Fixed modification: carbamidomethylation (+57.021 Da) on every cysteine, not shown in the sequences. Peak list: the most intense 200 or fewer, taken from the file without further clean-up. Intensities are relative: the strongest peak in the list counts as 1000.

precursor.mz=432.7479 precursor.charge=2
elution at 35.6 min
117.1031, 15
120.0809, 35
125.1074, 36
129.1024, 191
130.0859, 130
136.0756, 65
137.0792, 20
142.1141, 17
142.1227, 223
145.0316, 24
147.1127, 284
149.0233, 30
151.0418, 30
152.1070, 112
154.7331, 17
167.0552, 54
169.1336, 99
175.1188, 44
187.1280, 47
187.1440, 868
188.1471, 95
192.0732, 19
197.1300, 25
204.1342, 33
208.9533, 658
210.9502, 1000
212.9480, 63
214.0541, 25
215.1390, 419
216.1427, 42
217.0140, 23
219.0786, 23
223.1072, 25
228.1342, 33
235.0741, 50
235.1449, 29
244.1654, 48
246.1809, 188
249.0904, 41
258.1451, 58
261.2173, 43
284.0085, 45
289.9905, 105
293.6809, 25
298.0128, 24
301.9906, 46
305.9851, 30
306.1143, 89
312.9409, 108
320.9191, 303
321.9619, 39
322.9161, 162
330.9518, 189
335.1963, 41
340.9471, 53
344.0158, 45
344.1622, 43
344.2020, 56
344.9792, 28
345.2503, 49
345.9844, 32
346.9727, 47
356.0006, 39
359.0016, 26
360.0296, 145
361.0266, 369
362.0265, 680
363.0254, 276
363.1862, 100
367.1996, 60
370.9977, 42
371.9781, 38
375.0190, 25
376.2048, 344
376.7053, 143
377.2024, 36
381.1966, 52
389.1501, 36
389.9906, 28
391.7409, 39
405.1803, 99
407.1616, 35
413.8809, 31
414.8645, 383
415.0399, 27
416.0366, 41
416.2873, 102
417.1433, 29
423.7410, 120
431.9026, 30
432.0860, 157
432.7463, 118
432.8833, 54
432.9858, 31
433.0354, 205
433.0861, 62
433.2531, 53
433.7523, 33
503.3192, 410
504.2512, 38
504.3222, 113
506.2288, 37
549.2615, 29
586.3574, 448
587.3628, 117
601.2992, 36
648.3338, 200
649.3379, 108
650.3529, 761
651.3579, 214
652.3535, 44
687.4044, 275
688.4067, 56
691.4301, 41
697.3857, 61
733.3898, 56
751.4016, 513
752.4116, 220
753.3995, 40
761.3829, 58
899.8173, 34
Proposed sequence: LTM[+15.9949]SAVVK
Match probability: 98%
Alternative assignments: nothing close
Formula: C37H69N9O12S
Theoretical neutral mass: 863.4786 Da
Mass error: +3.0 ppm
Intensity explained: 45%
Protein match: DNA-directed RNA polymerase III subunit RPC3 (POLR3C, Q9BUI4)
Taxon: Homo sapiens
Measured neutral mass: 863.481 Da
Labelled peaks: 147.1127 (y1); 246.1809 (y2); 345.2503 (y3); 416.2873 (y4); 503.3192 (y5); 650.3529 (y6); 751.4016 (y7); 376.2048 (y7++); 215.1390 (b2); 129.1024 (y1-H2O); 130.0859 (y1-NH3); 586.3574 (y6-CH4SO); 687.4044 (y7-CH4SO); 733.3898 (y7-H2O); 367.1996 (y7-H2O++); 197.1300 (b2-H2O); 344.1622 (b3-H2O); 601.2992 (b6-H2O); 187.1440 (a2); 423.7410 (precursor-H2O++); 432.7463 (precursor++); 258.1451 (int(SAV)); 306.1143 (int(M[+15.9949]SA)); 405.1803 (int(M[+15.9949]SAV)); 407.1616 (int(TM[+15.9949]SA)); 188.1471 (a2 13C); 216.1427 (b2 13C); 376.7053 (y7++ 13C); 504.3222 (y5 13C); 587.3628 (y6-CH4SO 13C); 651.3579 (y6 13C); 688.4067 (y7-CH4SO 13C); 752.4116 (y7 13C)

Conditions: The sample was sourced from Homo sapiens. The protease used was trypsin. Which fragmentation method? HCD.